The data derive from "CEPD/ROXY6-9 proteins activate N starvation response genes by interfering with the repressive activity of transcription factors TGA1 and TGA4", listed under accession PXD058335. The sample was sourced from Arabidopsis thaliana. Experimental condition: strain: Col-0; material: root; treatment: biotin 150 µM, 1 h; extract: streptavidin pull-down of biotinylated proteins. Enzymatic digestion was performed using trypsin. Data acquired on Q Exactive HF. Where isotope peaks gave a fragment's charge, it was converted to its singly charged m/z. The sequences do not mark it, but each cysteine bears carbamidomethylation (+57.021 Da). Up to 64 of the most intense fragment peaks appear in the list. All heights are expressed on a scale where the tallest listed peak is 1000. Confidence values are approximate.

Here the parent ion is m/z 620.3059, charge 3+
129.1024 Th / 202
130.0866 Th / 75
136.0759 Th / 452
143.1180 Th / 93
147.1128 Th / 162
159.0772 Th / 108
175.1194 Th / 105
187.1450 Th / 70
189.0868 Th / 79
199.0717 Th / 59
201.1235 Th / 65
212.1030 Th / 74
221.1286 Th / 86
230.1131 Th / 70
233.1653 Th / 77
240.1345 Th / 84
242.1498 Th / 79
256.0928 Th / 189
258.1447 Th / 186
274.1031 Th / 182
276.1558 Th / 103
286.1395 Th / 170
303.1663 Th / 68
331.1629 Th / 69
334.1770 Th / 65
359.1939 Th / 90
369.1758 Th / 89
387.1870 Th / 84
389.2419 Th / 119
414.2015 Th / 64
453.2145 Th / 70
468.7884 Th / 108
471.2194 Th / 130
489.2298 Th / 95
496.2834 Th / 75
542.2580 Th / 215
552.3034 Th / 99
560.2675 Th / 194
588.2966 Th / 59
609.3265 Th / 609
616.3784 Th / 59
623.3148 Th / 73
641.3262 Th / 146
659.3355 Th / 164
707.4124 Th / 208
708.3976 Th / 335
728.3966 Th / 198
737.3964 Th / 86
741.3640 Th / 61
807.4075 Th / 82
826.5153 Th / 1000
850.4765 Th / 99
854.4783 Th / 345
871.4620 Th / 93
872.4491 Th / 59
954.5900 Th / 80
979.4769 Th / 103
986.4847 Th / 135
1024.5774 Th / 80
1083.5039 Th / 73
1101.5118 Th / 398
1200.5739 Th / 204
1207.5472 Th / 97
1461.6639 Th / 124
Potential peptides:
  ASATSAAVVS[Formyl]DYVGYLEK - 90%
Intensity explained: 51%
Precursor neutral mass: 1857.896 Da
Interpreted peaks:
y5	609.33
immonium Y	136.08
y9	1101.51
y6	708.40
b7-H2O	542.26
y10	1200.57
y1-H2O	129.10
b7	560.27
y2-H2O	258.14
b8	659.34
y1	147.11
b8-H2O	641.33
y8	986.48
b6-H2O	471.22
y3	389.24
b2	159.08
y2	276.16
y4	552.30
b6	489.23
y7	871.46
int. AAV	242.15
int. TS	189.09
y1-NH3	130.09
b3-H2O	212.10
y9-H2O	1083.50
b3	230.11
b4	331.16
a4	303.17
int. GYL	334.18